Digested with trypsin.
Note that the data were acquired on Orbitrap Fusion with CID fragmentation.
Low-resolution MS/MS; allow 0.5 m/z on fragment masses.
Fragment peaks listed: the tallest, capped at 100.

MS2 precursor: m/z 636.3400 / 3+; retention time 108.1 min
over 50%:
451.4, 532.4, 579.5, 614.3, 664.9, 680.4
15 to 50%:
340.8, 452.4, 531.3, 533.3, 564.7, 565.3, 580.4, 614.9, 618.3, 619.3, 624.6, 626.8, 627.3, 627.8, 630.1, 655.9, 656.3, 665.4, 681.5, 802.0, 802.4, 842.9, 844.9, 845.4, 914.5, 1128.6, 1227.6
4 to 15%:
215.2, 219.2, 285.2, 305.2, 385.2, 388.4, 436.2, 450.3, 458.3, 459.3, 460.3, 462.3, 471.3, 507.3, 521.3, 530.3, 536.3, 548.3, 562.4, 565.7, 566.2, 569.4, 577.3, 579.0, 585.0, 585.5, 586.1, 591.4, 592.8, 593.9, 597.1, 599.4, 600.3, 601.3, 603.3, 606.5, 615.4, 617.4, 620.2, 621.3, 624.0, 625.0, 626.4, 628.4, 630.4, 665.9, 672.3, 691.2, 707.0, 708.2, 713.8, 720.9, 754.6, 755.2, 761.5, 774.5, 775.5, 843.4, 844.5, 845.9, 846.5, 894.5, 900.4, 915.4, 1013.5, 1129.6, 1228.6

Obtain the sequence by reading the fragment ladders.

Precursor neutral mass is 1905.998 Da (m/z 636.3400, charge state 3+).

Series: y; read from: C-terminus; start: water plus a proton (19.018):
y1 451.4: +432.4 = K(+304.21)
y2 579.5: +128.1 = Q
y3 680.4: +100.9 = T
y5 894.5: +214.1 = tentatively D + V, or L/I + T, order unknown
How far from the last y ion to MH+? 1012.5 = residues left unassigned

The b series goes from the N-terminus, and its starting value is a proton (1.007):
b1 436.2: +435.2 = M with the terminal +304.21
b2 599.4: +163.2 = Y
b4 914.5: +315.1 = tentatively E + W, order unknown
b5 1013.5: +99.0 = V
b6 1128.6: +115.1 = D
b7 1227.6: +99.0 = V
From the end of the b ladder to the whole peptide (MH+, less water): 661.4 = residues left unassigned

Sequence with mass gaps: [iTRAQ8plex]-MY{315.1}VDVTQK[iTRAQ8plex].

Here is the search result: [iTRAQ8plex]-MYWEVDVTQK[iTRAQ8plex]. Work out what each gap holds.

315.1 = WE (calculated 315.122)
The whole peptide comes to 1906.012 Da, against 1905.998 measured.

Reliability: 99%
Marked peaks: 340.8 = y_3++, 436.2 = b_1, 451.4 = y_1, 452.4 = y_1 iso1, 507.3 = b_5++, 564.7 = b_6++, 579.5 = y_2, 580.4 = y_2 iso1, 599.4 = b_2, 614.3 = b_7++, 630.4 = p-H2O+++, 664.9 = b_8++, 680.4 = y_3, 681.5 = y_3 iso1, 761.5 = y_4-H2O, 894.5 = y_5, 914.5 = b_4, 915.4 = b_4 iso1, 1013.5 = b_5, 1128.6 = b_6, 1129.6 = b_6 iso1, 1227.6 = b_7, 1228.6 = b_7 iso1